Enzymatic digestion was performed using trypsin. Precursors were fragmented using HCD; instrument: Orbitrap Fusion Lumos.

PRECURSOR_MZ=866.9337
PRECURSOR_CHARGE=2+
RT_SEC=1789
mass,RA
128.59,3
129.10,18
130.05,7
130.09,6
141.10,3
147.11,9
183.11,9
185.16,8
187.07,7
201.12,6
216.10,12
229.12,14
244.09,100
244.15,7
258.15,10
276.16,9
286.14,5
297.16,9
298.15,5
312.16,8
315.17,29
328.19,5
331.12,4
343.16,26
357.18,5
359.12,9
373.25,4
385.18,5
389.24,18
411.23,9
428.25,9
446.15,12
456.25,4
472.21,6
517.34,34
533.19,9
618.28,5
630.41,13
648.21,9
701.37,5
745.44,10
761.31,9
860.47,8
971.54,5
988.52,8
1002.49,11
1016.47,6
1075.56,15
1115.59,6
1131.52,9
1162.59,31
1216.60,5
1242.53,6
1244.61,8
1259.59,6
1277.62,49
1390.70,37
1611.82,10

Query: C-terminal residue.
Lysine, symbol K.

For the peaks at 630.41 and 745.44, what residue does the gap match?
The gap comes to 115.03. The residue that fits is aspartate (D), residue mass 115.03.

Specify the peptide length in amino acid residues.
Number of residues: 16.

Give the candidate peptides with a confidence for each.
{"GGEVLDSSQDDIKLEK": 0.99}

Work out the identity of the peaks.
129.10 y1-H2O+, 130.09 y1-NH3+, 147.11 y1+, 187.07 GE internal, 201.12 EV-CO internal, 216.10 a3+, 229.12 EV internal, 244.09 b3+, 258.15 y2-H2O+, 276.16 y2+, 286.14 GEV internal, 315.17 a4+, 328.19 VLD internal, 331.12 SQD internal, 343.16 b4+, 359.12 QDD internal, 389.24 y3+, 428.25 a5+, 446.15 SQDD internal, 456.25 b5+, 517.34 y4+, 630.41 y5+, 745.44 y6+, 860.47 y7+, 988.52 y8+, 1075.56 y9+, 1162.59 y10+, 1277.62 y11+, 1390.70 y12+

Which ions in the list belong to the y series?
y1, y2, y3, y4, y5, y6, y7, y8, y9, y10, y11 and y12.

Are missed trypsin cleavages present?
The peptide has 1, after K13.

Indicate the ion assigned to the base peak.
m/z 244.09 is identified as b3+, representing the first 3 residues (GGE), charge 1+.

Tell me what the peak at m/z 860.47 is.
Peak m/z 860.47 -> y7+: the last 7 residues (DDIKLEK), charge 1+.